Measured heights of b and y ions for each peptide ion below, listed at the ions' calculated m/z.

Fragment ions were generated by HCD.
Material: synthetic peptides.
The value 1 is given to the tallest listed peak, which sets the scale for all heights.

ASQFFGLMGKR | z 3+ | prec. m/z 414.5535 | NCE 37
m=159.08;h=0.140 (b2+)
m=175.12;h=0.470 (y1+)
m=180.62;h=0.010 (y3++)
m=246.14;h=0.070 (y4++)
m=287.14;h=0.010 (b3+)
m=302.68;h=0.050 (y5++)
m=303.21;h=0.050 (y2+)
m=331.19;h=0.130 (y6++)
m=360.24;h=0.550 (y3+)
m=404.73;h=0.120 (y7++)
m=478.26;h=0.030 (y8++)
m=491.28;h=0.710 (y4+)
m=604.36;h=0.200 (y5+)
m=661.38;h=1.000 (y6+)
m=808.45;h=0.460 (y7+)
m=955.52;h=0.140 (y8+)

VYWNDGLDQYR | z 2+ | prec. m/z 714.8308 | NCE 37
m=175.12;h=0.320 (y1+)
m=263.14;h=0.160 (b2+)
m=338.18;h=0.160 (y2+)
m=449.22;h=0.130 (b3+)
m=466.24;h=0.840 (y3+)
m=563.26;h=0.030 (b4+)
m=581.27;h=0.310 (y4+)
m=694.35;h=0.100 (y5+)
m=751.37;h=1.000 (y6+)
m=848.39;h=0.020 (b7+)
m=866.40;h=0.400 (y7+)
m=963.42;h=0.180 (b8+)
m=980.44;h=0.620 (y8+)
m=1166.52;h=0.400 (y9+)
m=1329.59;h=0.040 (y10+)

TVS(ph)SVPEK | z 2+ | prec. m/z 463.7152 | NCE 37
m=147.11;h=0.180 (y1+)
m=201.12;h=0.110 (b2+)
m=276.16;h=0.090 (y2+)
m=368.12;h=0.010 (b3+)
m=373.21;h=1.000 (y3+)
m=472.28;h=0.040 (y4+)
m=559.31;h=0.040 (y5+)
m=726.31;h=0.050 (y6+)

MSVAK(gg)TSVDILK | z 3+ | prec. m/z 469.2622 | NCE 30
m=147.11;h=0.360 (y1+)
m=219.08;h=0.410 (b2+)
m=260.20;h=0.390 (y2+)
m=316.17;h=0.020 (b5++)
m=318.15;h=0.120 (b3+)
m=366.69;h=0.010 (b6++)
m=373.28;h=0.230 (y3+)
m=388.23;h=0.010 (y7++)
m=389.19;h=0.080 (b4+)
m=410.21;h=0.010 (b7++)
m=488.31;h=0.430 (y4+)
m=509.30;h=0.320 (y8++)
m=544.82;h=0.450 (y9++)
m=587.38;h=0.350 (y5+)
m=594.35;h=0.120 (y10++)
m=631.32;h=0.040 (b5+)
m=637.87;h=0.110 (y11++)
m=674.41;h=0.630 (y6+)
m=732.37;h=0.010 (b6+)
m=775.46;h=1.000 (y7+)
m=819.40;h=0.020 (b7+)
m=1017.59;h=0.120 (y8+)
m=1033.50;h=0.010 (b9+)
m=1088.63;h=0.170 (y9+)

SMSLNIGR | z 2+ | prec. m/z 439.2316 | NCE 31
m=175.12;h=0.060 (y1+)
m=219.08;h=0.150 (b2+)
m=232.14;h=0.070 (y2+)
m=306.11;h=0.050 (b3+)
m=345.22;h=0.070 (y3+)
m=459.27;h=0.270 (y4+)
m=572.35;h=0.170 (y5+)
m=659.38;h=1.000 (y6+)
m=790.42;h=0.020 (y7+)

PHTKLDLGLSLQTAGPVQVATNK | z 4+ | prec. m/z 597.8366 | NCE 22
m=147.11;h=0.020 (y1+)
m=235.12;h=0.050 (b2+)
m=261.16;h=0.070 (y2+)
m=266.66;h=0.040 (y5++)
m=330.69;h=0.070 (y6++)
m=346.69;h=0.010 (b6++)
m=362.20;h=0.150 (y3+)
m=428.75;h=1.000 (y8++)
m=433.24;h=0.290 (y4+)
m=435.25;h=0.150 (b12+++)
m=457.26;h=0.880 (y9++)
m=464.26;h=0.020 (b4+)
m=468.93;h=0.370 (b13+++)
m=488.28;h=0.050 (b9++)
m=492.61;h=0.100 (b14+++)
m=492.78;h=0.160 (y10++)
m=511.62;h=0.330 (b15+++)
m=531.80;h=0.190 (b10++)
m=532.31;h=0.460 (y5+)
m=543.30;h=0.120 (y11++)
m=543.97;h=0.070 (b16+++)
m=576.99;h=0.120 (b17+++)
m=588.34;h=0.260 (b11++)
m=607.33;h=0.020 (y12++)
m=619.68;h=0.090 (b18+++)
m=652.37;h=0.540 (b12++)
m=652.70;h=0.060 (b19+++)
m=660.37;h=0.450 (y6+)
m=676.38;h=0.020 (b20+++)
m=692.37;h=0.020 (b6+)
m=702.90;h=0.450 (b13++)
m=738.41;h=0.490 (b14++)
m=759.44;h=0.120 (y7+)
m=766.93;h=0.940 (b15++)
m=805.46;h=0.020 (b7+)
m=856.49;h=0.640 (y8+)
m=864.99;h=0.100 (b17++)
m=913.51;h=0.880 (y9+)
m=929.02;h=0.140 (b18++)
m=975.56;h=0.020 (b9+)
m=984.55;h=0.150 (y10+)
m=1062.59;h=0.010 (b10+)
m=1085.59;h=0.110 (y11+)

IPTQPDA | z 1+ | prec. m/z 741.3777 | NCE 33
m=205.08;h=0.140 (y2+)
m=211.14;h=0.290 (b2+)
m=302.13;h=1.000 (y3+)
m=312.19;h=0.258 (b3+)
m=430.19;h=0.183 (y4+)
m=440.25;h=0.914 (b4+)
m=628.29;h=0.538 (y6+)

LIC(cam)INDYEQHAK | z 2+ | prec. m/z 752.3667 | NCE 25
m=147.11;h=0.030 (y1+)
m=218.15;h=0.060 (y2+)
m=227.18;h=0.160 (b2+)
m=355.21;h=0.070 (y3+)
m=387.21;h=0.360 (b3+)
m=483.27;h=0.060 (y4+)
m=500.29;h=0.050 (b4+)
m=612.31;h=0.060 (y5+)
m=614.33;h=0.020 (b5+)
m=639.28;h=1.000 (y10++)
m=695.82;h=0.140 (y11++)
m=729.36;h=0.030 (b6+)
m=775.37;h=0.120 (y6+)
m=890.40;h=0.120 (y7+)
m=1004.44;h=0.460 (y8+)
m=1117.53;h=0.250 (y9+)
m=1277.56;h=0.370 (y10+)
m=1286.58;h=0.030 (b10+)
m=1357.62;h=0.020 (b11+)

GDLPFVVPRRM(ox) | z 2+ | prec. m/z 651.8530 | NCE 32
m=166.05;h=0.032 (y1+)
m=286.14;h=0.042 (b3+)
m=383.19;h=0.021 (b4+)
m=509.29;h=0.200 (y8++)
m=530.26;h=0.021 (b5+)
m=565.83;h=1.000 (y9++)
m=569.33;h=0.042 (b10++)
m=575.31;h=0.032 (y4+)
m=629.33;h=0.032 (b6+)
m=674.38;h=0.021 (y5+)
m=773.45;h=0.021 (y6+)
m=920.51;h=0.021 (y7+)
m=1017.57;h=0.042 (y8+)